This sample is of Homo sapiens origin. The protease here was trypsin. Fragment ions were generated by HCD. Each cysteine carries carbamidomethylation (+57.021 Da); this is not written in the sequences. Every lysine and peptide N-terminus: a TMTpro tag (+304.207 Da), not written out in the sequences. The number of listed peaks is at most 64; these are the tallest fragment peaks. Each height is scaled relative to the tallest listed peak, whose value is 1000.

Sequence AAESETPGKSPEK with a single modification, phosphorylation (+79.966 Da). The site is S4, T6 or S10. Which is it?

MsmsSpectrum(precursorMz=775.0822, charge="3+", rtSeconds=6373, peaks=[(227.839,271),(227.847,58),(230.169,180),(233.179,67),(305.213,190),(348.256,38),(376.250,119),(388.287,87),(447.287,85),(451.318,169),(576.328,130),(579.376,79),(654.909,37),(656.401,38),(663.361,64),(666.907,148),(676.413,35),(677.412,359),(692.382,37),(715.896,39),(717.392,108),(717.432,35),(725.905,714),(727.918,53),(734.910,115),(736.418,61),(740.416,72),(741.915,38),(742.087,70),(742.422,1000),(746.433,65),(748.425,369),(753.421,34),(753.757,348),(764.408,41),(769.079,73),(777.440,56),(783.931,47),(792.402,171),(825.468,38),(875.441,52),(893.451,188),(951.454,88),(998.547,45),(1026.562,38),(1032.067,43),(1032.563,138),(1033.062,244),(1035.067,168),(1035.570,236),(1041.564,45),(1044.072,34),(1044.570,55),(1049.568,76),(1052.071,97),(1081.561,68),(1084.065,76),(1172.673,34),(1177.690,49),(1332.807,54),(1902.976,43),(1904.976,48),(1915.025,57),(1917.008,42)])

The modified site is S10, giving AAESETPGKS(+79.97)PEK. Ion evidence (y7++ at 715.896, b9++ at 740.416 and b6 at 893.451) fits S10, not T6. Judged by b9++ at 740.416, b5 at 792.402 and b6 at 893.451, the fit is to S10 and not to S4.

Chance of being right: 0.99
Peak identities: 305.213 [intact tag]; 348.256 [a1]; 376.250 [b1]; 447.287 [b2]; 451.318 [y1]; 576.328 [b3]; 663.361 [b4]; 666.907 [y7-H3PO4++]; 677.412 [y3]; 715.896 [y7++]; 717.432 [y8-H3PO4++]; 740.416 [b9++]; 742.422 [precursor-H3PO4+++]; 746.433 [y4-H3PO4]; 764.408 [a5]; 769.079 [precursor-H2O+++]; 792.402 [b5]; 825.468 [y10-H3PO4++]; 875.441 [b6-H2O]; 893.451 [b6]; 1332.807 [y7-H3PO4]